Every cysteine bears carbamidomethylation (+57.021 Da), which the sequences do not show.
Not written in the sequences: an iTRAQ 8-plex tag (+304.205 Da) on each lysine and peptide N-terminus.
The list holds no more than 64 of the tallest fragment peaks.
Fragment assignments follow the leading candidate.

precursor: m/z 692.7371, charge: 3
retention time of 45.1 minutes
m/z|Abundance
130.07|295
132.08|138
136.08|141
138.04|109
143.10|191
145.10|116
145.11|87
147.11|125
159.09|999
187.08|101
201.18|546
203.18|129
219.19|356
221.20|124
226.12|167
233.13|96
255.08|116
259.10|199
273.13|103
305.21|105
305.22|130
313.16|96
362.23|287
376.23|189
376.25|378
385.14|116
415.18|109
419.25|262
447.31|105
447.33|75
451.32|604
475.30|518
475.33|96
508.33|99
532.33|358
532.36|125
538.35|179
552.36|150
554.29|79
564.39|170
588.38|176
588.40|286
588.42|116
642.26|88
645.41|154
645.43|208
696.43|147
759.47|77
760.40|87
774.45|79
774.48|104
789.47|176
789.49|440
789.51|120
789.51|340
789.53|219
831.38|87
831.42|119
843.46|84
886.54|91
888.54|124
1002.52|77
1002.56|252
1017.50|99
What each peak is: 451.32: y1+ | 564.39: y2+ | 789.51: y4+ | 362.23: b1+ | 588.40: b3+ | 774.48: b4+ | 1002.56: b6+ | 159.09: W immonium
Rank 1: GIIWNNWVPQLK (confident)
Modified residues: only the fixed ones; Molecular formula: C85[13C]14H154N24[15N]2O22; Mass error: -11.9 ppm; Bonds covered: 7 of 11; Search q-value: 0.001; Source protein: Glycosyltransferase (Ahy_B04g073386, A0A444ZQA9); Residues: 309-320; Protein's organism: Arachis hypogaea; Precursor neutral mass: 2075.189 Da; Order not shown by the fragments: W7-V8, P9-Q10

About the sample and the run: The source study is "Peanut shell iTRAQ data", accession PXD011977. The biological material was derived from Arachis hypogaea. Conditions of this sample: run type: fraction series; material: shell; extract: high-pH reversed-phase peptide fraction; itraq channels: mixed treatment conditions. Protein cleavage by trypsin. Acquisition instrument: TripleTOF 5600.